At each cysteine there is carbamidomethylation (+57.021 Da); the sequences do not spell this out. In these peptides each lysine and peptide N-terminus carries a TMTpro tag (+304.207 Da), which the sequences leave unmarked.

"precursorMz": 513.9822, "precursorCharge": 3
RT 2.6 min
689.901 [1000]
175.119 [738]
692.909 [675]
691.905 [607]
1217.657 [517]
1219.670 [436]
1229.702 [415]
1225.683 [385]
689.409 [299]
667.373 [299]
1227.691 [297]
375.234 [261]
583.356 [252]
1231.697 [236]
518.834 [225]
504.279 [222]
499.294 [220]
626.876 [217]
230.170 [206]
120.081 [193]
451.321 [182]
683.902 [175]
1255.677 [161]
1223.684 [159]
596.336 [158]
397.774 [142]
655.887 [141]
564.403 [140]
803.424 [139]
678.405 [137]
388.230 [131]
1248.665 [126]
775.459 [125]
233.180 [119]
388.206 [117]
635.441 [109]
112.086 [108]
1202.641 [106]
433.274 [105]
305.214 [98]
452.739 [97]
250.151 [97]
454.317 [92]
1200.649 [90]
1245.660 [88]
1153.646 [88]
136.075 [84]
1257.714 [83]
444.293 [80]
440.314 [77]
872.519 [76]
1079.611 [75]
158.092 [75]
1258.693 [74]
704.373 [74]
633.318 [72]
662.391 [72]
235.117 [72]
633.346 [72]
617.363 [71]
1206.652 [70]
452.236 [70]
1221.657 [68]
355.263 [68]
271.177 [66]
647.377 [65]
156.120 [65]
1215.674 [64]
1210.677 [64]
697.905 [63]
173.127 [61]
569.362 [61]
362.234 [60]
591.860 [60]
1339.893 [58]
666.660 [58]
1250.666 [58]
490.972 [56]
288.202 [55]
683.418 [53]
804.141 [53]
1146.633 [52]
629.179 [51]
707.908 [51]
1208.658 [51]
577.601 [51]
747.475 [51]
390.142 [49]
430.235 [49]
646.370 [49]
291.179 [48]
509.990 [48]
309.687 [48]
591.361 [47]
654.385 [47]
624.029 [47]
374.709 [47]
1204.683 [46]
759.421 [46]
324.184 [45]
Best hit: KGIEESLR
Probability: 0.99
Calculated monoisotopic mass: 1538.9277 Da
Intensity explained: 20%
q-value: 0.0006
Protein: Hydroxyacyl-coenzyme A dehydrogenase, mitochondrial (HADH, Q16836)
Organism: Homo sapiens
Annotation: y1 at 175.119 | y3 at 375.234 | b5++ at 583.356 | b4++ at 518.834 | y4 at 504.279 | b6++ at 626.876 | b2++ at 397.774 | y7 at 803.424 | immonium R-NH3 at 112.086 | cleaved tag at 305.214 | b3++ at 454.317 | y1-NH3 at 158.092 | y5 at 633.318 | y2-NH3 at 271.177 | y2 at 288.202 | b7++ at 683.418

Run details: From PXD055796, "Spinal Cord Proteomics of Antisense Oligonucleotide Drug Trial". Source organism: Homo sapiens. Recorded for this sample: run type: fraction series; material: spinal cord tissue; extract: high-pH reversed-phase peptide fraction; fraction: 87. The peptides result from digestion with trypsin. Instrument: Orbitrap Astral (fragmentation by HCD).